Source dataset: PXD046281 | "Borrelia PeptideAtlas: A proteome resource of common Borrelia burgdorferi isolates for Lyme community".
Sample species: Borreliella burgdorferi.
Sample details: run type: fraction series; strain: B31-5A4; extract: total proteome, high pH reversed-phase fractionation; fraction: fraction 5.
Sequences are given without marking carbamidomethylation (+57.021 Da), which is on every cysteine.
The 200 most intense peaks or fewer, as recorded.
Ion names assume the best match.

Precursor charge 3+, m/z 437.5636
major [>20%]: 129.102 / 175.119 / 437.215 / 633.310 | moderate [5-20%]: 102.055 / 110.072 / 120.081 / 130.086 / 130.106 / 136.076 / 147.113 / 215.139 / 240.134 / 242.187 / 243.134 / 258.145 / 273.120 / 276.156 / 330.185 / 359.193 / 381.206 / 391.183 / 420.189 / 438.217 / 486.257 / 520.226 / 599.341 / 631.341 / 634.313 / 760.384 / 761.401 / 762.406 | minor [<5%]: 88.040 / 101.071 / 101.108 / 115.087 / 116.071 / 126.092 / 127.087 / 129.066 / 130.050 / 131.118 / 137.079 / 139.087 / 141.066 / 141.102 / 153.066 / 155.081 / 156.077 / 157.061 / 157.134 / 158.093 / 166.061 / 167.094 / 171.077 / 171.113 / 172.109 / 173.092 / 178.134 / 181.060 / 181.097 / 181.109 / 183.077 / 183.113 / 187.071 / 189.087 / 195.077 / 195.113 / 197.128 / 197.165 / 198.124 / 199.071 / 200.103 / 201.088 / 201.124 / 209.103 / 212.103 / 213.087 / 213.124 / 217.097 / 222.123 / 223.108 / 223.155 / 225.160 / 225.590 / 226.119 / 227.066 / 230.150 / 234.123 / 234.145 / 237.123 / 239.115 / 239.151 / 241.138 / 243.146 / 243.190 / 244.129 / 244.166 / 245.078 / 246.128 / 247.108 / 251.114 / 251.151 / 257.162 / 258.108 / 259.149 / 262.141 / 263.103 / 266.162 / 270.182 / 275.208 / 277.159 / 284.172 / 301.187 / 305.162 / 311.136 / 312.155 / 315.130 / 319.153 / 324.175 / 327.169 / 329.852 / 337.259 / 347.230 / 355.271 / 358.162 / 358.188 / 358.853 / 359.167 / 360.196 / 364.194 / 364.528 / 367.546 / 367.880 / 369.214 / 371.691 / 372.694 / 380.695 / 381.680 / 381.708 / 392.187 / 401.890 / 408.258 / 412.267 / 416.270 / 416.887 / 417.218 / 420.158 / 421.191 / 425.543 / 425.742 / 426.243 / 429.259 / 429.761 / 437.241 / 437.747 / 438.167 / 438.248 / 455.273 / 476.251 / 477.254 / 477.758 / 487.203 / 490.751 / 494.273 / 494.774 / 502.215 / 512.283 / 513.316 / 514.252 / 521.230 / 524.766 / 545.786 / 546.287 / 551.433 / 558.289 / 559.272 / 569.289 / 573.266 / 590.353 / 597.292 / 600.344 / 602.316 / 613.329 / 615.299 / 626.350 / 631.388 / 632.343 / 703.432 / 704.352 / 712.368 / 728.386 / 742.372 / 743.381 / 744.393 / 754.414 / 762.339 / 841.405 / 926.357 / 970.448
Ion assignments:
Imm-D 88.040
Imm-K 101.108
Imm-E 102.055
y1-H2O 129.102
y1-NH3 130.086
y1-H2O 13C 130.106
y1 147.113
b2-H3PO4 183.113
y2-H2O 258.145
y2-H2O 13C 259.149
y2 276.156
y2 13C 277.159
internal LKI 355.271
internal IED 358.162
internal IED 13C 359.167
y6-NH3^2+ 372.694
y6^2+ 381.206
y6^2+ 13C 381.708
y3 391.183
y3 13C 392.187
internal KIED 486.257
internal IEDE 487.203
y4-H2O 502.215
y4 520.226
y4 13C 521.230
y5-H2O 615.299
y5 633.310
y5 13C 634.313
y6 761.401
y6 13C 762.406
Candidate: S[Phospho]LRLKIEDEK, almost certain
PTMs: phosphorylation on S1 | Molecular formula: C53H96N15O21P | Calculated mass: 1309.6643 Da | Mass error: +3.6 ppm | Matched intensity: 35% | Order not shown by the fragments: S1-L4